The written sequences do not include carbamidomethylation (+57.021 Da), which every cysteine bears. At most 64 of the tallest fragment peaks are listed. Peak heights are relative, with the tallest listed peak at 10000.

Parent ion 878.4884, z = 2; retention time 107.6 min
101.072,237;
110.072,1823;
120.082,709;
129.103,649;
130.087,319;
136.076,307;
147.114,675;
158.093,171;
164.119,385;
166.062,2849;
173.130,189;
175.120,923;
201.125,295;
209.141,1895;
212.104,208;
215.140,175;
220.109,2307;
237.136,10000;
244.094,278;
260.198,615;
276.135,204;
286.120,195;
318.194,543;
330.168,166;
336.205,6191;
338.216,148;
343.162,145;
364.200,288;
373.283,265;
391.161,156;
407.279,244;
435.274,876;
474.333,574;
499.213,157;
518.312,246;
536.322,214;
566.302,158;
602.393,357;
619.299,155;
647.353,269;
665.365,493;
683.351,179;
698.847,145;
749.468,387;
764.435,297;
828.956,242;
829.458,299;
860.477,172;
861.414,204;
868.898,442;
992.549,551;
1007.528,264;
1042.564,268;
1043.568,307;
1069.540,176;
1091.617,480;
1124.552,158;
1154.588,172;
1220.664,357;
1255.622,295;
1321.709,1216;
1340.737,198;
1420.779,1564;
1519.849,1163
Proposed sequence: VHVVTEVNEFQTLLK
Assignment confidence: 99%
PTMs: none
Error: +3.2 ppm
Bonds covered: 13 of 14
Protein match: Thioredoxin (TRX1, A0A1D8PU69)
Residues: 2-16
Species: Candida albicans
Precursor neutral mass: 1754.962 Da
Explained peaks:
ion	m/z
y1	147.114
y2	260.198
y3	373.283
y4	474.333
y5	602.393
y6	749.468
y8	992.549
y9	1091.617
y10	1220.664
y11	1321.709
y12	1420.779
y13	1519.849
y14^2+	828.956
b2	237.136
b3	336.205
b4	435.274
b5	536.322
b6	665.365
b7	764.435
b9	1007.528
b10	1154.588
y1-H2O	129.103
y1-NH3	130.087
b3-H2O	318.194
b5-H2O	518.312
b6-H2O	647.353
b12-H2O^2+	683.351
a2	209.141
a4	407.279
int VT-CO	173.130
int VT	201.125
int TL	215.140
int NE	244.094
int FQ	276.135
int VTE	330.168
int EVN	343.162
int NEF	391.161
imm(Q)	101.072
imm(H)	110.072
imm(F)	120.082
y14^2+ isotope	829.458

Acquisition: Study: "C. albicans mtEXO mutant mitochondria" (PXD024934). In terms of species, the sample is from Candida albicans. Conditions of this sample: material: isolated mitochondria; extract: FASP trypsin digest. The digest was prepared with trypsin. For these measurements the instrument was LTQ Orbitrap Elite and fragmentation was done by HCD.